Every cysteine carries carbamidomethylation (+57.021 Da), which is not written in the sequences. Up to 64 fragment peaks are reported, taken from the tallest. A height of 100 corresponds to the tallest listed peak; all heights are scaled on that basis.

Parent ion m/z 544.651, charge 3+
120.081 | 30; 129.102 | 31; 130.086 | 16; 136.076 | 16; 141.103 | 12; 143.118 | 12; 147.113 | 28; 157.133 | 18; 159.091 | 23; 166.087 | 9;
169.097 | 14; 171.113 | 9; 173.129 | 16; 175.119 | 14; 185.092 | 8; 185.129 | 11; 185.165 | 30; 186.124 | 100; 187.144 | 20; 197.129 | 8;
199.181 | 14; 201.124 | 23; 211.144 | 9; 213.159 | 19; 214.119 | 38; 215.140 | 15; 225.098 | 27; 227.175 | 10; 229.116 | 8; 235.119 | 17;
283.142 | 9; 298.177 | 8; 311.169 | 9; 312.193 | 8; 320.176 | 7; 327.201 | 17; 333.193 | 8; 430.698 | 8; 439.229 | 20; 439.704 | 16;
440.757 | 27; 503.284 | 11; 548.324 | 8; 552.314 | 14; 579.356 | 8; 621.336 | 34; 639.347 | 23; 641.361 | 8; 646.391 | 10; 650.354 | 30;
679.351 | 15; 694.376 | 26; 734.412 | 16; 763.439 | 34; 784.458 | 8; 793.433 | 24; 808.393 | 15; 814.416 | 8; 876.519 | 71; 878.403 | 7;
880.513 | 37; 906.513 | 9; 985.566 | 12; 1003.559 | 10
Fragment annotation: 129.102: y1-18, 130.086: y1-17, 147.113: y1, 159.091: W immonium, 225.098: b2, 298.177: int SIP, 311.169: b6-18^2+, 320.176: b6^2+, 333.193: y2, 439.229: b4, 440.757: y7^2+, 552.314: b5, 621.336: b6-18, 639.347: b6, 646.391: y5, 880.513: y7
Candidate peptides: {"HSTLISIPHSLLWK": "almost certain"}
Mods: none
Elemental formula: C77H122N20O19
Monoisotopic mass: 1630.9195 Da
Bond coverage: 8 of 13
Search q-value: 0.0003
Source protein: BTB/POZ domain-containing protein KCTD16 (Kctd16, Q5DTY9)
Residues: 40-53
Species: Mus musculus
Order not fixed by the main ion series: H1-S2, T3-L4, P8-H9, S10-L12

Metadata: Origin (species): Mus musculus. Sample conditions: material: brain tryptic digest; dose: 100 ng peptide injected. Peptides were produced with trypsin as the protease. Instrument: Q Exactive (fragmentation by HCD).